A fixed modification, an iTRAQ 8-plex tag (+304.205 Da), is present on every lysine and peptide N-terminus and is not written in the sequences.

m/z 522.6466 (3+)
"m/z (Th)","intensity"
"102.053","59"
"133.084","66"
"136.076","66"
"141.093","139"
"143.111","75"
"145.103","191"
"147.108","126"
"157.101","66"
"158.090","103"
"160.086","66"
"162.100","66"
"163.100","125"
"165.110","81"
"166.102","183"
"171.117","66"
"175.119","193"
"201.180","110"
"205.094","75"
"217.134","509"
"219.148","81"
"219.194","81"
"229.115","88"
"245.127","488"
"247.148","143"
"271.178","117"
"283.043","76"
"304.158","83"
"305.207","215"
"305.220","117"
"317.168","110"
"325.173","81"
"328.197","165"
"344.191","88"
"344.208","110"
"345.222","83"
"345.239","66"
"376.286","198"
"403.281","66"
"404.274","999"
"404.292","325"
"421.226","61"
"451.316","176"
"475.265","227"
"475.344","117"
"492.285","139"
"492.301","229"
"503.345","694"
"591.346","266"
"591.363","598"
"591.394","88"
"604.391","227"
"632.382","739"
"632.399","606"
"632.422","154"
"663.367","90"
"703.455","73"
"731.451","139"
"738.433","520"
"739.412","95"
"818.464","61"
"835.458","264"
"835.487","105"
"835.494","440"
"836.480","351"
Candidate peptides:
1. VVEVPFVFGLR - confident, 99%
PTMs: only the fixed ones
Chemical formula: C69[13C]7H120N17[15N]O17
Precursor mass error: -6.7 ppm
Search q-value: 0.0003
From protein: Dolichol-phosphate mannosyltransferase (TEU_04495, A0A097QT49)
Taxon: Thermococcus eurythermalis
Precursor neutral mass: 1564.918 Da
Order taken from the database: G9-L10
Annotation: 102.05 [imm(E)]; 158.09 [y1-NH3+]; 175.12 [y1+]; 205.09 [int. FG]; 217.13 [int. PF-CO]; 229.12 [int. VE]; 245.13 [int. PF]; 271.18 [y2-NH3+]; 328.20 [y3-NH3+]; 345.22 [y3+]; 376.29 [a1+]; 404.27 [b1+]; 475.27 [y4-NH3+]; 492.29 [y4+]; 503.35 [b2+]; 591.36 [y5+]; 604.39 [a3+]; 632.40 [b3+]; 731.45 [b4+]; 738.43 [y6+]; 818.46 [y7-NH3+]; 835.49 [y7+]

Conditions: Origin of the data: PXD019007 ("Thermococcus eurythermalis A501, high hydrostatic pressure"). The specimen is from Thermococcus eurythermalis. Recorded for this sample: strain: A501; material: cells; medium: Thermococcales rich medium; genome: CP008887-CP008888. Digested with trypsin. Analysis was carried out on TripleTOF 5600.